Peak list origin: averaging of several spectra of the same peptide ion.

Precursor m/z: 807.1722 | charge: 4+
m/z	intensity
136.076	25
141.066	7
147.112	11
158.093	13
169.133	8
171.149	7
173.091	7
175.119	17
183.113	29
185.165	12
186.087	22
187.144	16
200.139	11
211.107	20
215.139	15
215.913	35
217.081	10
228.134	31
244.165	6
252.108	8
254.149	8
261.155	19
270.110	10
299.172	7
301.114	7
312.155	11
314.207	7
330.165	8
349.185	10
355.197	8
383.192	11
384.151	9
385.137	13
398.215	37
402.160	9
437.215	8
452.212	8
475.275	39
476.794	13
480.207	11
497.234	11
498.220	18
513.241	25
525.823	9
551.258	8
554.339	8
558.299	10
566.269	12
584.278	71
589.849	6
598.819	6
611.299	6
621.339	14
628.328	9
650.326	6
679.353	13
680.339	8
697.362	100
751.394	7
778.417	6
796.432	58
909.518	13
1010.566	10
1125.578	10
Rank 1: M[+15.9949]AKEGETLVLLDGTEAKLNADTLVIADHNK
Probability correct: 90%
Mods: oxidation on M1 | Chemical formula: C138H233N37O49S | Theoretical neutral mass: 3224.6599 Da | Matched intensity: 59% | Backbone bonds with an ion: 11 of 29 | Protein match: Phenylalanine--tRNA ligase beta subunit (pheT, P07395)
Fragment matches:
147.112 → y1
261.155 → y2
398.215 → y3
513.241 → y4
584.278 → y5
697.362 → y6
349.185 → y6(2+)
796.432 → y7
909.518 → y8
1010.566 → y9
1125.578 → y10
598.819 → y11(2+)
566.269 → y5-H2O
679.353 → y6-H2O
680.339 → y6-NH3
778.417 → y7-H2O
650.326 → b12-NH3(2+)
158.093 → int(NA-CO)
186.087 → int(NA)
187.144 → int(TL-CO)
200.139 → int(AK)
215.139 → int(TL)
217.081 → int(DT)
228.134 → int(LN)
252.108 → int(HN)
299.172 → int(LNA)
301.114 → int(NAD)
312.155 → int(DTL-H2O)
314.207 → int(TLV)
330.165 → int(DTL)
402.160 → int(NADT)
437.215 → int(IADH)

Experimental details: Species of origin: Escherichia coli. The spectra were recorded with HCD fragmentation.